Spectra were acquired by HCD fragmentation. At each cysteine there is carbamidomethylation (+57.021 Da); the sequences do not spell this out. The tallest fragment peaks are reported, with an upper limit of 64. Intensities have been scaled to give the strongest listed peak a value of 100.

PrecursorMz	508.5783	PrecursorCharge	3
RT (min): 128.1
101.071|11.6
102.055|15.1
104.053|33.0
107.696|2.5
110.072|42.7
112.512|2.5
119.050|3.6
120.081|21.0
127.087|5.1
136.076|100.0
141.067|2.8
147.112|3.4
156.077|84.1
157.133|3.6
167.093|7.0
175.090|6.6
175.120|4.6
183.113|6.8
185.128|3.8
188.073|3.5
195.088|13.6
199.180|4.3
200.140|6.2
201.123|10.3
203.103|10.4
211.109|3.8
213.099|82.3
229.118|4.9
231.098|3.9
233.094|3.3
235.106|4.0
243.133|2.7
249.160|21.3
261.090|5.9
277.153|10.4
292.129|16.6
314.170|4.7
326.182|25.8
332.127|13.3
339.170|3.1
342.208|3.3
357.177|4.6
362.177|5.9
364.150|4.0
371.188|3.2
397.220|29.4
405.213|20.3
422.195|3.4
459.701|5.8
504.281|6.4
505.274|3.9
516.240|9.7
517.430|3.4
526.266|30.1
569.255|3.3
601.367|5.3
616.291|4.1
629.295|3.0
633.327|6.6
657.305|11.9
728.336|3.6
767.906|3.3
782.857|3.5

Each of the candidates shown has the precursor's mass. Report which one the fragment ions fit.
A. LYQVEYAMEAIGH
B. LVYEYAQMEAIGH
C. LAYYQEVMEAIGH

Result: A, LYQVEYAMEAIGH.

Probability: 0.99
Fragment assignments: Y immonium (136.076), y(1) (156.077), y(2) (213.099), H immonium (110.072), M immonium (104.053), y(5) (526.266), y(4) (397.220), y(3) (326.182), a(2) (249.160), b(3) (405.213), internal-YQ (292.129), E immonium (102.055), y(2)-H2O (195.088), internal-AME (332.127), y(6) (657.305), Q immonium (101.071), b(2) (277.153), internal-VE-CO (201.123), b(5) (633.327), b(4) (504.281), internal-ME (261.090), internal-VE (229.118), internal-EAI (314.170), internal-QVE (357.177), b(5)-NH3 (616.291), internal-YA (235.106), internal-EYA (364.150), internal-VE-H2O (211.109), internal-AI (185.128), y(7) (728.336), internal-AI-CO (157.133), internal-ME-CO (233.094), internal-QVE-H2O (339.170)